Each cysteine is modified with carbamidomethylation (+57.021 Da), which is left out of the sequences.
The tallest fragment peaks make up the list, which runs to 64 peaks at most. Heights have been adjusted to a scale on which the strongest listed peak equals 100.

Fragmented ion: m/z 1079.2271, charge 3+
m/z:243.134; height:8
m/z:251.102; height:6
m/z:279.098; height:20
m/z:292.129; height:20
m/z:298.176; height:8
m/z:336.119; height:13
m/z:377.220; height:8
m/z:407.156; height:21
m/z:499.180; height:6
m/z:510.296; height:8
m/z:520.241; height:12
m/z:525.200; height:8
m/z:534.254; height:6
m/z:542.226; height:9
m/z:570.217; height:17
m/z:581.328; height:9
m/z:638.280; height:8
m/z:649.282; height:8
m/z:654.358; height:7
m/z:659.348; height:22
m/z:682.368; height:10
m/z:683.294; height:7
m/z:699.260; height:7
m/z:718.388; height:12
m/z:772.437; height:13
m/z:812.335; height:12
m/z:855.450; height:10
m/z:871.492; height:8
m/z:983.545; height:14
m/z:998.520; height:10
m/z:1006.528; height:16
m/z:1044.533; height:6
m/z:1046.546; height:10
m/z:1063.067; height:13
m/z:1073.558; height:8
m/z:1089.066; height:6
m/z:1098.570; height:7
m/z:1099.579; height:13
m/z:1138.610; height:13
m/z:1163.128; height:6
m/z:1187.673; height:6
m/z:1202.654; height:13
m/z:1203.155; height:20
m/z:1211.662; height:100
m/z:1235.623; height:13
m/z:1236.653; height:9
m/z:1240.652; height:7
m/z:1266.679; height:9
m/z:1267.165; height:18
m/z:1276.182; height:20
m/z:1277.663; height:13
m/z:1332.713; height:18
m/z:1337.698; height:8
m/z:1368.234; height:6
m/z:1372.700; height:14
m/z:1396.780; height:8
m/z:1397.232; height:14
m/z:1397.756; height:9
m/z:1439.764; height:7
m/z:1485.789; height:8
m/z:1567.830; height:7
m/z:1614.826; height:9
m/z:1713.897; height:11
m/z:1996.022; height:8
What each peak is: 659.35 y7+; 772.44 y8+; 871.49 y9+; 1266.68 y13+; 1996.02 y20+; 998.52 y20++; 1277.66 y26++; 1485.79 y30++; 682.37 b7+; 1044.53 b11+; 1240.65 b13+; 1337.70 b14+; 1073.56 parent-NH3+++
Putative IDs:
* HAGAVFVGPHAPVPLGDYLAGSNHVLPTGGTAR (good)
Modifications: none
Theoretical neutral mass: 3234.6687 Da
Precursor mass error: -2.8 ppm
Bond coverage: 9 of 32
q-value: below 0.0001
Species: Frankia alni
Observed mass: 3234.659 Da
Order not shown by the fragments: H1-G3, A4-V7, G8-A11, P12-V13, L15-A20, G21-H24, P27-R33
Probable co-eluting peptide: YDYGALEPSIIGQIVELHHDKHHATYVK/3 at m/z 1078.55, with 279.10 b2+; 499.18 b4+; 510.30 y4+; 570.22 b5+; 581.33 y5+; 718.39 y6+; 855.45 y7+; 983.55 y8+; 1098.57 y9+; 1235.62 y10+; 1614.83 y13+

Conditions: Biological source: Frankia alni ACN14a. Recorded for this sample: strain: ACN14a. The peptides come from proteins digested with trypsin. Data acquired on Q Exactive.